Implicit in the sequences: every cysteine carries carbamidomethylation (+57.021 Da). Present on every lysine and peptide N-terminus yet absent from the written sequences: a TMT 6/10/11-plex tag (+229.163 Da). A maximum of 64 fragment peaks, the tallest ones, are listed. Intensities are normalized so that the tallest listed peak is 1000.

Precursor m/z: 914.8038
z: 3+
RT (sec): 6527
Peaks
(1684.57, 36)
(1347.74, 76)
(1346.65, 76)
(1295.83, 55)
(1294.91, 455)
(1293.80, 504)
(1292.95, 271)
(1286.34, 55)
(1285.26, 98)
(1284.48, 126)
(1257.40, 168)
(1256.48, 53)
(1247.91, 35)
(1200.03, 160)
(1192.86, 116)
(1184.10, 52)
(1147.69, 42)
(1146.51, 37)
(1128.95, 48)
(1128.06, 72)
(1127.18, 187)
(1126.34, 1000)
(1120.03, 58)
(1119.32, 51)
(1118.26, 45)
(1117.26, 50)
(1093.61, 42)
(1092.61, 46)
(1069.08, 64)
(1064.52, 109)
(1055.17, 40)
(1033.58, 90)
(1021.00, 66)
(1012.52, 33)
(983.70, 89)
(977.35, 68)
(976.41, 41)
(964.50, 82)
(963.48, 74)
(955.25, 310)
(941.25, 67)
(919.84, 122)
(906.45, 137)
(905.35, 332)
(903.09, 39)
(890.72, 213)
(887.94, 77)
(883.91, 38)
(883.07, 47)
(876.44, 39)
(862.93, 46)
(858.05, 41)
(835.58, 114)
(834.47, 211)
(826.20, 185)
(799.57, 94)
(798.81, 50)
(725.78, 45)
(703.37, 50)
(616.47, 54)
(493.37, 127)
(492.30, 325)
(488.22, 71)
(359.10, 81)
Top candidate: EEQSSDAGLFKEEGGLDFLGR
Confidence in the match: 99%
Molecular formula: C114[13C]8H190N28[15N]2O41; Calculated monoisotopic mass: 2741.3914 Da; Precursor mass error: -0.7 ppm; Share of listed intensity explained: 70%; Backbone bonds with an ion: 17 of 20; Organism: Homo sapiens; Precursor neutral mass: 2741.390 Da; Stretches of unproven order: G15-D17
Fragment ions:
359.10	b1
488.22	b2
492.30	y4
493.37	y4 iso1
616.47	b3
798.81	y12++
826.20	b11++
834.47	y8
835.58	y8 iso1
890.72	b12++
905.35	b6
906.45	b6 iso1
919.84	y15++
955.25	b13++
963.48	y9
976.41	b7
977.35	y16++
983.70	b14++
1033.58	b8
1055.17	y18-H2O++
1064.52	y18++
1092.61	y10
1117.26	b17-H2O++
1126.34	b17++
1146.51	b9
1192.86	y20++
1200.03	b18++
1256.48	b19++
1284.48	b20++
1293.80	b10
1294.91	b10 iso1

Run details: The sample was sourced from Homo sapiens. Experimental condition: fraction: 18. The digestion used trypsin. Recorded with CID fragmentation (instrument: Orbitrap Fusion Lumos). MS2 resolution: low (0.5 m/z tolerance).